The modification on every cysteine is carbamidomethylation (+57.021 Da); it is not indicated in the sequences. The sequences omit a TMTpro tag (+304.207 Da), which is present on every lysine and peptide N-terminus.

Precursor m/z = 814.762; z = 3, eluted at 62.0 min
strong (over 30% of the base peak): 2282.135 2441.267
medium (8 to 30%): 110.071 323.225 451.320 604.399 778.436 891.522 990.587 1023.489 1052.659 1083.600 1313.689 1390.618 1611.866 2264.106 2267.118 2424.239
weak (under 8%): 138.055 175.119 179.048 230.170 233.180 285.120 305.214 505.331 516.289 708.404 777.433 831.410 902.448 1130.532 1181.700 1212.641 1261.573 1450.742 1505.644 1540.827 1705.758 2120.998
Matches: {"KSIDEMNNAWENLNR": "99%"}
Modifications: only the fixed ones | Cleavages seen: 9 of 14 | Protein: Microtubule-actin cross-linking factor 1 (Macf1, D3ZHV2) | Position in protein: 4127-4141 | Species: Rattus norvegicus | Neutral mass: 2441.264 Da | Order taken from the database: S2-I3, W10-E11, N12-N14
Interpreted peaks:
175.119 → y1
516.289 → y4
831.410 → y6
902.448 → y7
1130.532 → y9
1261.573 → y10
1390.618 → y11
1505.644 → y12
1705.758 → y14
1052.659 → b4
1181.700 → b5
1540.827 → b8
1611.866 → b9
305.214 → whole tag

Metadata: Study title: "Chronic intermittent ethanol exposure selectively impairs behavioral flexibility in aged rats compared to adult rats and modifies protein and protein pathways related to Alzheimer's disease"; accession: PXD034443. Source species: Rattus norvegicus. Experimental condition: material: hippocampus; time: aged (70 weeks old at start); tmt mix: ethanol gavage and water gavage rats; fraction: 17. Peptides were produced with trypsin as the protease. Acquisition was done on Q Exactive HF.